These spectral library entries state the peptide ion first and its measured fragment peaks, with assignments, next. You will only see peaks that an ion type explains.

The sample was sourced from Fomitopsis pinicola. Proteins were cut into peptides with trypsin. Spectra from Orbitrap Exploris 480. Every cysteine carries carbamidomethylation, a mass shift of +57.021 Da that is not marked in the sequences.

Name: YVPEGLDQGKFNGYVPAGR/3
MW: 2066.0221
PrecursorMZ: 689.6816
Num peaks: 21
120.080 15 immonium F
136.076 100 immonium Y
171.109 11 internal GL
199.107 32 internal PE-CO
227.100 36 internal PE
263.137 16 b2
284.122 17 internal PEG
499.292 27 y5
512.231 17 internal PEGLD
602.296 31 y17+++
638.819 17 y12-NH3++
704.841 12 y13++
719.374 32 y7
789.892 25 y15++
833.410 30 y8
845.409 17 y16-H2O++
845.899 15 y16-NH3++
854.413 25 y16++
902.940 35 y17++
980.480 32 y9
1165.601 21 y11
Confidence: confident

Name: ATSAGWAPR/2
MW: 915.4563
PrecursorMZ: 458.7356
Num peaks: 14
145.097 49 a2
155.082 22 b2-H2O
158.093 10 y1-NH3
159.092 12 immonium W
173.093 33 b2
175.119 62 y1
242.115 17 b3-H2O
255.146 31 y2-NH3
272.171 23 y2
343.210 29 y3
529.288 29 y4
586.308 90 y5
657.344 47 y6
744.382 100 y7
Confidence: confident

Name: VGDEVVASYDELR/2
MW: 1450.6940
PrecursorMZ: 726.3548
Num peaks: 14
129.103 14 a2
136.076 13 immonium Y
175.119 23 y1
245.078 11 internal DE
272.124 32 b3
302.100 20 internal GDE
373.171 21 a4
401.166 44 b4
472.239 17 a5
500.237 15 b5
782.375 33 y6
853.405 85 y7
952.478 100 y8
1051.537 25 y9
Confidence: confident